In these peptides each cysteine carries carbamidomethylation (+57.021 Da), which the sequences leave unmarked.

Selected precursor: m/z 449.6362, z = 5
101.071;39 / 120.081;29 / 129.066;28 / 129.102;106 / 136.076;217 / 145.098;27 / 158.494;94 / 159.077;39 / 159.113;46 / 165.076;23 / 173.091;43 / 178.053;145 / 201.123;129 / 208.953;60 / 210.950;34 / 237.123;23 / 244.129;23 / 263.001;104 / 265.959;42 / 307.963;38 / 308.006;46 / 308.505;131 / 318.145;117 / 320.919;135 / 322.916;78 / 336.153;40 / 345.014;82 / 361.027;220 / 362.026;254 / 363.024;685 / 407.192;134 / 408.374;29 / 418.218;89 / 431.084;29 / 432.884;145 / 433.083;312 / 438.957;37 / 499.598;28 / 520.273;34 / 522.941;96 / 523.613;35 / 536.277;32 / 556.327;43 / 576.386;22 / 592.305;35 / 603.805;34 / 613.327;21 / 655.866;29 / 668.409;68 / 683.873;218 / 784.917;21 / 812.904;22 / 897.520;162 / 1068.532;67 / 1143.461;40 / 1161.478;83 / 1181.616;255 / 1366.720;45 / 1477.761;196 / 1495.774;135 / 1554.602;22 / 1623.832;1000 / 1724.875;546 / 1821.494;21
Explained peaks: 1623.832: y14 | 1724.875: y15 | 1181.616: y9 | 683.873: y11 2+ | 136.076: immonium Y | 1477.761: y12-H2O | 1495.774: y12 | 407.192: b4 | 318.145: b3-H2O | 522.941: y13 3+ | 418.218: y3 | 1068.532: y8 | 1366.720: y11 | 173.091: internal TA | 336.153: b3 | 101.071: internal GA-CO | 159.077: internal TG | 520.273: b5 | 129.066: internal GA | 145.098: internal TA-CO | 237.123: a2 | 244.129: internal TAA | 613.327: y16 3+
Best candidate: YTAAITGAEGKIHRLEDWGR
Est. probability: 99%
Modifications: none
Molecular formula: C99H154N30O30
Precursor mass error: -0.0 ppm
Explained intensity: 48%
Bond coverage: 10 of 19
From protein: Small ribosomal subunit protein bS6 (rpsF, P0A4D1)
Location: 25-44
Species: Escherichia coli

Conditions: organism=Escherichia coli. Sample details: strain: chi1488 (minicell-producing); material: minicells (cell poles); extract: anti-GFP pull-down of MS2-GFP-bound RNA, on-bead tryptic digest. The proteins underwent trypsin digestion. Run on Q Exactive Plus. Fragment peaks have been charge-reduced to 1+ wherever their charge could be determined.